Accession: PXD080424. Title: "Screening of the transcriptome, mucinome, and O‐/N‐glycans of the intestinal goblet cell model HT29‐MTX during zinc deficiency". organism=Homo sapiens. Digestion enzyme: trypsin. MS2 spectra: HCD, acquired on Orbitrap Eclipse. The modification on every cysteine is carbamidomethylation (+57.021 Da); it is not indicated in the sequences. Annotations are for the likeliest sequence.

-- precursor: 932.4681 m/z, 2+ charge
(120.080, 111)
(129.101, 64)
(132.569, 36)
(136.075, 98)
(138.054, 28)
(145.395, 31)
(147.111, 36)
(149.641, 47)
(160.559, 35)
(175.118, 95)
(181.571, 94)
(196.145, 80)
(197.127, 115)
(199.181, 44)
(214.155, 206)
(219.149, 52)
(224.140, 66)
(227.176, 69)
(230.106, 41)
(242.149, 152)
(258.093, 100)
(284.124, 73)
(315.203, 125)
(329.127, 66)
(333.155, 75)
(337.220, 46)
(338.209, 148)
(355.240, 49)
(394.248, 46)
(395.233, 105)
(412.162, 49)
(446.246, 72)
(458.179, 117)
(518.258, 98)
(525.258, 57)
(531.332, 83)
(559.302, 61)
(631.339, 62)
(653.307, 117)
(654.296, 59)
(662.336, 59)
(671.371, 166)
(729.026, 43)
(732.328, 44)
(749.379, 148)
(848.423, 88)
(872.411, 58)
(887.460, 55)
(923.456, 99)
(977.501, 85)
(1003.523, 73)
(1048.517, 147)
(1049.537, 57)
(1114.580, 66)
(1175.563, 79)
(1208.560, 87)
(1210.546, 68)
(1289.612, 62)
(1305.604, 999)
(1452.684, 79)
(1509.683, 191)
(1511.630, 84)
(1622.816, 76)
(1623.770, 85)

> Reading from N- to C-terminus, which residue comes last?
Arginine, written R.

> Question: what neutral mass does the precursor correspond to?
In daltons, 1862.922, from (m/z − 1.00728) × 2.

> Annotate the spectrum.
- y1+, 175.118
- y6+, 662.336
- y7+, 749.379
- y9+, 977.501
- y10+, 1048.517
- y11+, 1208.560
- y12+, 1305.604
- y12++, 653.307
- y13+, 1452.684
- y14+, 1509.683
- y15+, 1622.816
- b2+, 242.149
- b3+, 355.240
- b8+, 887.460
- b2-H2O+, 224.140
- b3-H2O+, 337.220
- b3-NH3+, 338.209
- b4-H2O+, 394.248
- b4-NH3+, 395.233
- a2+, 214.155
- p-H2O++, 923.456
- int(LL-CO), 199.181
- int(LL), 227.176
- int(PC), 258.093
- int(PCA), 329.127
- F immonium, 120.080

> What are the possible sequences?
QLLGFPCAEVSGLSTER - 0.99

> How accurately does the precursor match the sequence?
Taking 932.4671 as the calculated m/z, the error equals +1.1 ppm.

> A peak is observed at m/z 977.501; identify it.
That peak, m/z 977.501, is y9+: the last 9 residues (EVSGLSTER), charge 1+.

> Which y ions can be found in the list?
y1, y6, y7, y9, y10, y11, y12, y13, y14 and y15.

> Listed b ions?
b2, b3 and b8.